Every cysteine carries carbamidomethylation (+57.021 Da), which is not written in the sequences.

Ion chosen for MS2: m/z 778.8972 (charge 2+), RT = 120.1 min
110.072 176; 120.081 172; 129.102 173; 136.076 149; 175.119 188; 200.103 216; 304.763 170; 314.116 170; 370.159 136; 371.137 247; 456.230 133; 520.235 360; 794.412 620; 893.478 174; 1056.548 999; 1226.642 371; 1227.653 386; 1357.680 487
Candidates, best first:
1. QAMGIYVTNYQLR - 0.99
Modifications: none
Formula: C69H109N19O20S
Error: -1.2 ppm
Bond coverage: 6 of 12
Residues whose order the peaks leave open: Q1-A2, G4-I5, T8-L12
Explained peaks: {"175.119": "y(1)", "794.412": "y(6)", "893.478": "y(7)", "1056.548": "y(8)", "1226.642": "y(10)", "1357.680": "y(11)", "200.103": "b(2)", "314.116": "b(3)-NH3", "370.159": "b(4)-H2O", "371.137": "b(4)-NH3", "136.076": "imm. Y", "1227.653": "y(10) iso1"}

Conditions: The protein sample was treated with trypsin for digestion. Mass spectrometer: Q Exactive.